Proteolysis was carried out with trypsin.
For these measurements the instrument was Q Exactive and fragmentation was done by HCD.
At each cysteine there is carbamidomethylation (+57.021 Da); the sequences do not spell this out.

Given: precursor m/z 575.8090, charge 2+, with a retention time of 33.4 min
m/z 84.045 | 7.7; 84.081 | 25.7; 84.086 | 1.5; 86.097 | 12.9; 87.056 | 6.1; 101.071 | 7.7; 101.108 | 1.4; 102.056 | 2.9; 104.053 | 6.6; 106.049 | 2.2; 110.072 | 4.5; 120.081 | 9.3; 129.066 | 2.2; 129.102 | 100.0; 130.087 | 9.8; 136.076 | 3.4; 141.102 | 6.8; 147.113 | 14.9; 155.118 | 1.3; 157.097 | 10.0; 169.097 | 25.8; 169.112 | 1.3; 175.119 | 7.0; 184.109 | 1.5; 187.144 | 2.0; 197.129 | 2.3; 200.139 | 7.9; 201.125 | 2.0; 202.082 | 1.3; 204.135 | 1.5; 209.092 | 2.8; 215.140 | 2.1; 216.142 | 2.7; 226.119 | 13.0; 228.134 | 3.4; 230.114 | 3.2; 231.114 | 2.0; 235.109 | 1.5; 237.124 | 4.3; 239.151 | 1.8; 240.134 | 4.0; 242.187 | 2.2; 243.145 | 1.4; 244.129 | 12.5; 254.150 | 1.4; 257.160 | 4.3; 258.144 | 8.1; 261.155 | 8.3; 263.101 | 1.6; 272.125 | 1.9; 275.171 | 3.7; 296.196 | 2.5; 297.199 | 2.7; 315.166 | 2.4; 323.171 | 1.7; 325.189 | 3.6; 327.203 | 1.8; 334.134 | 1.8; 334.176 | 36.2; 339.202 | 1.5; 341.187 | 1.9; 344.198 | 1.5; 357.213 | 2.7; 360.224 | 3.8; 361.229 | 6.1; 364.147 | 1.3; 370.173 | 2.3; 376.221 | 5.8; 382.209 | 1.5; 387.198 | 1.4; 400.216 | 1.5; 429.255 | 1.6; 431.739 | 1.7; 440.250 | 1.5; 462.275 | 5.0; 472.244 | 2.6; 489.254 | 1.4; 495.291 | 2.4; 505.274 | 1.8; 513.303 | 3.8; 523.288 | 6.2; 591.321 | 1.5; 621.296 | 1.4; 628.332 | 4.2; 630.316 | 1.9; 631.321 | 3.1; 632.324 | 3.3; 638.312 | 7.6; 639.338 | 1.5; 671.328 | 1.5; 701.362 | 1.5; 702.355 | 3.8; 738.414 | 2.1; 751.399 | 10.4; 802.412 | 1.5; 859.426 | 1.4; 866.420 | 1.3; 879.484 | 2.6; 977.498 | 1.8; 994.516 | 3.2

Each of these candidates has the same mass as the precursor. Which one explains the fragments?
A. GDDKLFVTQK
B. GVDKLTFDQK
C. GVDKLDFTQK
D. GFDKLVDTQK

Final answer: C, GVDKLDFTQK.

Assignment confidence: 0.99
Fragment annotation: 84.045 imm(Q-NH3), 84.081 imm(K-NH3), 86.097 imm(L/I), 101.071 imm(Q), 101.108 imm(K), 120.081 imm(F), 129.102 a2, 130.087 y1-NH3, 147.113 y1, 157.097 b2, 230.114 internal TQ, 235.109 internal DF-CO, 242.187 internal KL, 244.129 a3, 257.160 b5++, 258.144 y2-NH3, 263.101 internal DF, 272.125 b3, 275.171 y2, 357.213 internal DKL, 376.221 y3, 382.209 b4-H2O, 400.216 b4, 431.739 y7-NH3++, 440.250 y7++, 472.244 internal DKLD, 489.254 y8-NH3++, 495.291 b5-H2O, 505.274 y4-H2O, 513.303 b5, 523.288 y4, 621.296 y5-NH3, 628.332 b6, 638.312 y5, 751.399 y6, 859.426 b8-NH3, 879.484 y7, 977.498 y8-NH3, 994.516 y8